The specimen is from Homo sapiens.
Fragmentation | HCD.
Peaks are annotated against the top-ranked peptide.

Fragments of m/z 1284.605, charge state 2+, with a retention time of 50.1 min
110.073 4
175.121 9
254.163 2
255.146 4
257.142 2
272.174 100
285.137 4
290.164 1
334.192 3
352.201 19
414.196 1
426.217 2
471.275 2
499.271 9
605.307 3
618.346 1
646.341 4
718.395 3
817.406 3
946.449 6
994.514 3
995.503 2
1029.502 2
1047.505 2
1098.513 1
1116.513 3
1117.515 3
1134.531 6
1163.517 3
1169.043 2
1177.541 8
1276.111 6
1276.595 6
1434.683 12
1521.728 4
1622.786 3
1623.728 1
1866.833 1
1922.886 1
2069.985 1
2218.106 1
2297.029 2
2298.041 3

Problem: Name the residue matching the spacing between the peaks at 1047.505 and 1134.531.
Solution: Here the gap is 87.026, a match for serine (S) with its residue mass of 87.032.

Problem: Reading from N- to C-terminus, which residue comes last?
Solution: Arginine (R)

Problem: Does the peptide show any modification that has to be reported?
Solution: No reportable modification.

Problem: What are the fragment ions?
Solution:
175.121 → y1
272.174 → y2
605.307 → y5
718.395 → y6
994.514 → y8
1434.683 → y13
1521.728 → y14
1922.886 → y18
1177.541 → y21^2
352.201 → b3
499.271 → b4
646.341 → b5
817.406 → b7
946.449 → b8
1047.505 → b9
1134.531 → b10
2297.029 → b21
254.163 → y2-H2O
255.146 → y2-NH3
334.192 → b3-H2O
1116.513 → b10-H2O
1117.515 → b10-NH3
471.275 → a4
618.346 → a5
257.142 → internal-HF-CO
285.137 → internal-HF
110.073 → imm. H
2298.041 → b21 isotope

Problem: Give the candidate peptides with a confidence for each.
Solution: TIHFFGNETSPGGNDFEIFADPR
Match confidence: 99%
Other possibilities: -

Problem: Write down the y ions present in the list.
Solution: y1, y2, y5, y6, y8, y13, y14, y18 and y21.

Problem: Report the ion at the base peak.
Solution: You are looking at y2 at m/z 272.174, which corresponds to the last 2 residues (PR), charge 1+.

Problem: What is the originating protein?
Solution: Phosphomannomutase 1 (PMM1, Q92871), residues 212 to 234.

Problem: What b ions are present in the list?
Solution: b3, b4, b5, b7, b8, b9, b10 and b21.